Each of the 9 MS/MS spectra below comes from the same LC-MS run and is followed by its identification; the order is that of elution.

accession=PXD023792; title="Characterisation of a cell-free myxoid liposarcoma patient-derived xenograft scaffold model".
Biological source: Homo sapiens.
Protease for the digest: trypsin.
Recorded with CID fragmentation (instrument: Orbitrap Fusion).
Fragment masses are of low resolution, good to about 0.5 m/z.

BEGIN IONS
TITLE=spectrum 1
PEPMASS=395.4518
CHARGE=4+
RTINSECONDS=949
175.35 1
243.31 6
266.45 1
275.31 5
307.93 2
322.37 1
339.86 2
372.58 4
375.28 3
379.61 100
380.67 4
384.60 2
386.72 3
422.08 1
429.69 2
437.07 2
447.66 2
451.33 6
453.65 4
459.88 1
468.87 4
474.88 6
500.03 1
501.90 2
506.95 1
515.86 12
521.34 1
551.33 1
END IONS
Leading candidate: [TMT6plex]-RQEEEEAM[Oxidation]RR
Confidence: firm
Runners-up: none
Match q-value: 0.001 | Species: Homo sapiens
Annotated peaks: [(275.31, "y(4)++"), (339.86, "y(5)++"), (386.72, "b(4)++"), (451.33, "b(5)++"), (515.86, "b(6)++")]

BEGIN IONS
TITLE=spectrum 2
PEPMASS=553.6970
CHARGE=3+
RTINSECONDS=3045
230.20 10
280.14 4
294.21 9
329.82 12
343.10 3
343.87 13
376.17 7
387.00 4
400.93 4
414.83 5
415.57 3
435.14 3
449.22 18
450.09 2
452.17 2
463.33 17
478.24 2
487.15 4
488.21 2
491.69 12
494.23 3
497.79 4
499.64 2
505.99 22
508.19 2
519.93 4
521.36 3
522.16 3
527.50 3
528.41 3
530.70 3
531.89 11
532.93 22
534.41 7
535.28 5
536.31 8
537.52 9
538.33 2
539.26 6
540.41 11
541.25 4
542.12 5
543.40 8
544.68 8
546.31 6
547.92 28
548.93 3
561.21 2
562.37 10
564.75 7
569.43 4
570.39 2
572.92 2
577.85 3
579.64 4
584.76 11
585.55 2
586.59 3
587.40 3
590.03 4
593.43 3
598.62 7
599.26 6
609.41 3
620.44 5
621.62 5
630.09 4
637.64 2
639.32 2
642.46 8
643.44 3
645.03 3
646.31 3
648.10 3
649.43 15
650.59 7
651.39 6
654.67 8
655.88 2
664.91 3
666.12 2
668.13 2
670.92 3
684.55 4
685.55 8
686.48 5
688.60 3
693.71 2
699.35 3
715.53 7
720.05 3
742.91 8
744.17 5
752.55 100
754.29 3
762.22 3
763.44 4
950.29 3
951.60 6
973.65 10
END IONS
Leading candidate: [TMT6plex]-K[TMT6plex]VPNLSVSK[TMT6plex]
Confidence: firm
Runners-up: none
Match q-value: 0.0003 | Species: Homo sapiens
Annotated peaks: [(463.33, "y(2)"), (562.37, "y(3)"), (649.43, "y(4)"), (973.65, "y(7)"), (587.40, "b(1)"), (294.21, "b(1)++"), (343.87, "b(2)++"), (449.22, "b(4)++"), (505.99, "b(5)++"), (540.41, "b(6)-H2O++"), (547.92, "p-H2O+++"), (650.59, "y(4) isotope")]

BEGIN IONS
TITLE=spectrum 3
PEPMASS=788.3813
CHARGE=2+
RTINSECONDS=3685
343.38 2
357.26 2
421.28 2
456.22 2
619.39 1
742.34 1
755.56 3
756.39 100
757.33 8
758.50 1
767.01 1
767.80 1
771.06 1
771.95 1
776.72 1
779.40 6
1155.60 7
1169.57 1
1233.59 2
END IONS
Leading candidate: [TMT6plex]-ILYSQC[Methylthio]GDVM[Oxidation]R
Confidence: good
Runners-up: none
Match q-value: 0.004
Annotated peaks: [(421.28, "y(3)"), (1233.59, "y(10)"), (343.38, "b(1)"), (456.22, "b(2)"), (1155.60, "b(8)"), (779.40, "p-H2O++")]

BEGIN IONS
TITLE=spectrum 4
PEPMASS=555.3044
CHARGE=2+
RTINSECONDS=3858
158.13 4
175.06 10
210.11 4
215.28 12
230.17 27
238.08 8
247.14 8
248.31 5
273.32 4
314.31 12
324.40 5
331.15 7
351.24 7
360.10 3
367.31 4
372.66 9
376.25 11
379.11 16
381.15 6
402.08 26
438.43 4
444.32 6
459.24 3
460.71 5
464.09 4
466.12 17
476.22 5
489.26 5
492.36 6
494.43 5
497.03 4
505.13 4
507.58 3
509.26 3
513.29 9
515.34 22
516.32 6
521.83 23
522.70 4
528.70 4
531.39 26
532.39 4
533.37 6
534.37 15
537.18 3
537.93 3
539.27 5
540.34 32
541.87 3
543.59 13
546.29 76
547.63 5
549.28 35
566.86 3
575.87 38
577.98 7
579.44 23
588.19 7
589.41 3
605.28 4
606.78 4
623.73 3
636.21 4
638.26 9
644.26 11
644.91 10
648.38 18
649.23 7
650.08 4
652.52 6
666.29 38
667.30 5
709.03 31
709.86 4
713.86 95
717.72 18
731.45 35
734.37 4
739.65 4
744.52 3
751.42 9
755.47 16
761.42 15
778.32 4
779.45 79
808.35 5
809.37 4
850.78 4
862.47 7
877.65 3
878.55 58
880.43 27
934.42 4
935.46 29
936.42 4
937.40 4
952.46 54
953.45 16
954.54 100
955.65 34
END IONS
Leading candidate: [TMT6plex]-C[Methylthio]SLSLVGR
Confidence: firm
Runners-up: none
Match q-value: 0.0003 | Species: Homo sapiens
Annotated peaks: [(175.06, "y(1)"), (331.15, "y(3)"), (444.32, "y(4)"), (531.39, "y(5)"), (644.26, "y(6)"), (731.45, "y(7)"), (379.11, "b(1)"), (466.12, "b(2)"), (579.44, "b(3)"), (666.29, "b(4)"), (779.45, "b(5)"), (878.55, "b(6)"), (935.46, "b(7)"), (158.13, "y(1)-NH3"), (513.29, "y(5)-H2O"), (648.38, "b(4)-H2O"), (761.42, "b(5)-H2O"), (351.24, "a(1)"), (751.42, "a(5)"), (546.29, "p-H2O++"), (532.39, "y(5) isotope"), (649.23, "b(4)-H2O isotope"), (667.30, "b(4) isotope"), (936.42, "b(7) isotope")]

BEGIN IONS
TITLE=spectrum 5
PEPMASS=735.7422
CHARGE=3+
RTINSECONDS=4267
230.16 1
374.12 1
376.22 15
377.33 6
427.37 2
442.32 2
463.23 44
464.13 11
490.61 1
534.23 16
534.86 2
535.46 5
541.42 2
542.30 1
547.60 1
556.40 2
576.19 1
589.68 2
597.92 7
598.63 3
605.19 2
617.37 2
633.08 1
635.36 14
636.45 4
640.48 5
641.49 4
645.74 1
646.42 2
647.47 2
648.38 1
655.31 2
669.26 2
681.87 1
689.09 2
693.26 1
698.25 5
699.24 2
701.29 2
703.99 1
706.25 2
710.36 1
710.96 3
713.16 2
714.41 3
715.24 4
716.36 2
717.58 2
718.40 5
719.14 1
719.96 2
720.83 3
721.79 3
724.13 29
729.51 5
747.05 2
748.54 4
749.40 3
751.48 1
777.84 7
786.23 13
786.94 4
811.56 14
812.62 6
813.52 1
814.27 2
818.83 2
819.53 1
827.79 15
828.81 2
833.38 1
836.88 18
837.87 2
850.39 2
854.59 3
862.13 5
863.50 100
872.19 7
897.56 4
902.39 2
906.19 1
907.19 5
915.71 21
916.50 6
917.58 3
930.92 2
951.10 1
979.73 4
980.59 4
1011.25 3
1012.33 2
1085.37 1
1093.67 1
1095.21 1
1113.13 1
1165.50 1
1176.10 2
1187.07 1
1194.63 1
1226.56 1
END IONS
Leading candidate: [TMT6plex]-VIVVGNPANTNC[Methylthio]LTASK[TMT6plex]
Confidence: firm
Runners-up: none
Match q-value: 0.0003 | Species: Homo sapiens
Annotated peaks: [(376.22, "y(1)"), (463.23, "y(2)"), (534.23, "y(3)"), (635.36, "y(4)"), (748.54, "y(5)"), (897.56, "y(6)"), (442.32, "b(2)"), (640.48, "b(4)"), (811.56, "b(6)"), (979.73, "b(8)"), (597.92, "b(10)++"), (786.23, "b(13)++"), (836.88, "b(14)++"), (915.71, "b(16)++"), (617.37, "y(4)-H2O"), (827.79, "b(14)-H2O++ or b(14)-NH3++"), (464.13, "y(2) isotope"), (636.45, "y(4) isotope"), (812.62, "b(6) isotope")]

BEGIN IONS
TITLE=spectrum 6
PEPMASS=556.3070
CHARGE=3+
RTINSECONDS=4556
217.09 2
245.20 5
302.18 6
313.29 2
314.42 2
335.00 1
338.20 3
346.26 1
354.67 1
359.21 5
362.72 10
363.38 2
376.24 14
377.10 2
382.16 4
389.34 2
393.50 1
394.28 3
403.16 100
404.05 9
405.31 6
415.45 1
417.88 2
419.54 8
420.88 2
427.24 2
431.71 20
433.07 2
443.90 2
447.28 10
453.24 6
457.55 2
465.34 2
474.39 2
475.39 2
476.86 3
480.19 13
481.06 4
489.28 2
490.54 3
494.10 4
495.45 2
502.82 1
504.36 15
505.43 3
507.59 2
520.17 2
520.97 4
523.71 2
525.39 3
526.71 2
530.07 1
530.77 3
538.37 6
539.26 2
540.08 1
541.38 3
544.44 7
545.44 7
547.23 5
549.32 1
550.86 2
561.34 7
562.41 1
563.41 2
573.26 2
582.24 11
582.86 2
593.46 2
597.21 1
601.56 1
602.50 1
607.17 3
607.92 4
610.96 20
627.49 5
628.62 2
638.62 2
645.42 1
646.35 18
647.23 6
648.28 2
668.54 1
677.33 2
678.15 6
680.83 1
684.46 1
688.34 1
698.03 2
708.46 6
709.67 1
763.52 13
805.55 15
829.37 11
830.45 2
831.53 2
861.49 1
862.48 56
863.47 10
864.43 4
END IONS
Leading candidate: [TMT6plex]-C[Methylthio]AVVDVPFGGAK[TMT6plex]
Confidence: firm
Runners-up: none
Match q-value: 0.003
Annotated peaks: [(376.24, "y(1)"), (447.28, "y(2)"), (504.36, "y(3)"), (561.34, "y(4)"), (708.46, "y(5)"), (805.55, "y(6)"), (403.16, "y(6)++"), (763.52, "b(5)"), (862.48, "b(6)"), (431.71, "b(6)++"), (480.19, "b(7)++"), (582.24, "b(9)++"), (610.96, "b(10)++"), (646.35, "b(11)++"), (377.10, "y(1) isotope"), (505.43, "y(3) isotope"), (562.41, "y(4) isotope"), (863.47, "b(6) isotope")]

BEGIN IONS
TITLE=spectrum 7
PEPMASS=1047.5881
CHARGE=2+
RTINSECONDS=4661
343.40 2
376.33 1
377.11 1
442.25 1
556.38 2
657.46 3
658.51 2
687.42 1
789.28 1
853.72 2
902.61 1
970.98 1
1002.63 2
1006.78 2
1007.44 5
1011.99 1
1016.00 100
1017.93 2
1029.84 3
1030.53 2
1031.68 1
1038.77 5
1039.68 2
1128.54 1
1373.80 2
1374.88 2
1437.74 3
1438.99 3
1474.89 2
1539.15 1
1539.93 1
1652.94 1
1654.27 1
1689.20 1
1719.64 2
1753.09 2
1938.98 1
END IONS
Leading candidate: [TMT6plex]-IVNTPFQVLM[Oxidation]NSEK[TMT6plex]
Confidence: good
Runners-up: none
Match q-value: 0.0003 | Species: Homo sapiens
Annotated peaks: [(376.33, "y(1)"), (1437.74, "y(10)"), (657.46, "b(4)"), (1029.84, "b(7)"), (1038.77, "p-H2O++")]

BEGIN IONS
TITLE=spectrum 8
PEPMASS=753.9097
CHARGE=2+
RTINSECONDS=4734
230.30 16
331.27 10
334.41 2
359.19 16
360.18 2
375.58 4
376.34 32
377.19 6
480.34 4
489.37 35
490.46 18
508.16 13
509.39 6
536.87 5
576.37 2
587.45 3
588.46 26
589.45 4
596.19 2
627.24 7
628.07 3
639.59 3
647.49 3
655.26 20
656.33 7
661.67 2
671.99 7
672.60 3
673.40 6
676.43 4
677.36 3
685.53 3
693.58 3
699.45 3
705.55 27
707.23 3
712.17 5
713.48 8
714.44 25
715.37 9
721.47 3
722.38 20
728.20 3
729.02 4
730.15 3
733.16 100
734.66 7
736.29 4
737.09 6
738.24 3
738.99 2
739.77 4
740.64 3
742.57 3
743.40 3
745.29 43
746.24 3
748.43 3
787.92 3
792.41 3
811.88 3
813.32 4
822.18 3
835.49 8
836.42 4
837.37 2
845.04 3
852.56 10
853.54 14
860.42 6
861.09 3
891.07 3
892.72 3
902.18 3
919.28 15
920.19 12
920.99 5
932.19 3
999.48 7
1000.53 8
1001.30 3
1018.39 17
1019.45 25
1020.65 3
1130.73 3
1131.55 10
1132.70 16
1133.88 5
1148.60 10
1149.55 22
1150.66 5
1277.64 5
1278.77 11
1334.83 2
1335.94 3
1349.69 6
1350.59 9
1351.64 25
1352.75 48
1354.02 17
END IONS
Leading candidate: [TMT6plex]-EC[Methylthio]FTYVLK[TMT6plex]
Confidence: firm
Runners-up: none
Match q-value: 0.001 | Species: Homo sapiens
Annotated peaks: [(489.37, "y(2)"), (588.46, "y(3)"), (852.56, "y(5)"), (1148.60, "y(7)"), (359.19, "b(1)"), (508.16, "b(2)"), (655.26, "b(3)"), (919.28, "b(5)"), (1018.39, "b(6)"), (1131.55, "b(7)"), (835.49, "y(5)-NH3"), (331.27, "a(1)"), (627.24, "a(3)"), (376.34, "y(1) or y(4)++"), (745.29, "p-H2O++"), (360.18, "b(1) isotope"), (589.45, "y(3) isotope"), (656.33, "b(3) isotope"), (836.42, "y(5)-NH3 isotope")]

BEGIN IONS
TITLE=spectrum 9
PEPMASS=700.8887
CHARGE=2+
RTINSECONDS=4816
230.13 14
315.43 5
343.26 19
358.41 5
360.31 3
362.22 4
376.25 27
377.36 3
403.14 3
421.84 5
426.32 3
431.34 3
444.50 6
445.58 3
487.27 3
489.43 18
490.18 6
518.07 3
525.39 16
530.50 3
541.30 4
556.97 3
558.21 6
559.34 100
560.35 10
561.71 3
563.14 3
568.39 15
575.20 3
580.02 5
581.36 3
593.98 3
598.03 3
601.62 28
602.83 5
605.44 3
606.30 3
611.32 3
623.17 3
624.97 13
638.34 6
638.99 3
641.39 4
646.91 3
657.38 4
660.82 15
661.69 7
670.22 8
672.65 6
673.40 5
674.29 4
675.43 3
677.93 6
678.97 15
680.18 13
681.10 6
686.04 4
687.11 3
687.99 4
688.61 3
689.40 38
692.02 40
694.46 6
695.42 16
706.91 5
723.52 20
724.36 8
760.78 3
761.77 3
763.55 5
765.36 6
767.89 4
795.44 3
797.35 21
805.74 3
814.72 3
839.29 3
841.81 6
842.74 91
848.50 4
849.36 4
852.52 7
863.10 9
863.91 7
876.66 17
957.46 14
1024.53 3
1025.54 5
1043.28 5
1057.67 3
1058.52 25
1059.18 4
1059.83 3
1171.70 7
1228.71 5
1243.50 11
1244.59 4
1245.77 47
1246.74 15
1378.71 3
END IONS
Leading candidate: [TMT6plex]-LTDFGLC[Methylthio]K[TMT6plex]
Confidence: good
Runners-up: [TMT6plex]-ITDFGLC[Methylthio]K[TMT6plex], speculative
Annotated peaks for the leading candidate: [(376.25, "y(1)"), (525.39, "y(2)"), (638.34, "y(3)"), (695.42, "y(4)"), (957.46, "y(6)"), (1058.52, "y(7)"), (343.26, "b(1)"), (559.34, "b(3)"), (763.55, "b(5)"), (876.66, "b(6)"), (1025.54, "b(7)"), (426.32, "b(2)-H2O"), (541.30, "b(3)-H2O"), (848.50, "a(6)"), (692.02, "p-H2O++"), (377.36, "y(1) isotope"), (560.35, "b(3) isotope")]